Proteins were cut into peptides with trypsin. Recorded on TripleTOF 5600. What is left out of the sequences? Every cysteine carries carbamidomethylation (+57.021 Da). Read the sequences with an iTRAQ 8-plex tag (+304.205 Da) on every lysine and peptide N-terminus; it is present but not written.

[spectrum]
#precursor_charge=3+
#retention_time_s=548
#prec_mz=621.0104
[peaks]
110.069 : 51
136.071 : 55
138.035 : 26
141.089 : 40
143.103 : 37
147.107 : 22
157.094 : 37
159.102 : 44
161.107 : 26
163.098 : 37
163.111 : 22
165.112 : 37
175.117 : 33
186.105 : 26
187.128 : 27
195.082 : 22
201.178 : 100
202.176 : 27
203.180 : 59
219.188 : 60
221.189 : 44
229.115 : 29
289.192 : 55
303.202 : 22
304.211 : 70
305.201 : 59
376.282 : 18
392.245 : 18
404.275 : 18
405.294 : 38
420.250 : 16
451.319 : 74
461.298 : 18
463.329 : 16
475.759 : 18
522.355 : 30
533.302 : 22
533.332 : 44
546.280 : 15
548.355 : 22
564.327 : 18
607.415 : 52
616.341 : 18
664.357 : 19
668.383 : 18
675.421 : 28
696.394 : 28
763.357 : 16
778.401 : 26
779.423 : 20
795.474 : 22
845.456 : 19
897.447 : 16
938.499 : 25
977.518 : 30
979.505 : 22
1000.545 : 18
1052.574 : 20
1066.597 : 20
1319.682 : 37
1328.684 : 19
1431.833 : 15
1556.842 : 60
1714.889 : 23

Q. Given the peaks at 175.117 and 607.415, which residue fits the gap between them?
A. Observed difference: 432.298. Matching residue: lysine (K) with an iTRAQ 8-plex tag. Residue mass: 432.300.

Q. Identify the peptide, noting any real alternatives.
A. VEYVQESDKR
Probability correct: 98%

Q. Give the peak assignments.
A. 175.117 [y1] | 304.211 [y2^2+] | 376.282 [a1] | 404.275 [b1] | 533.332 [b2] | 607.415 [y2] | 668.383 [a3] | 696.394 [b3] | 1052.574 [b6] | 1066.597 [y6]

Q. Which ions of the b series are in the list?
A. b1, b2, b3 and b6.

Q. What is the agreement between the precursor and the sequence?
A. With a calculated m/z of 621.0140, the error comes to -5.8 ppm.

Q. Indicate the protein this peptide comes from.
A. RNA helicase (Ahy_B04g069226, A0A444ZBY6), residues 411 to 420 (not unique: other genes encoding it, 2).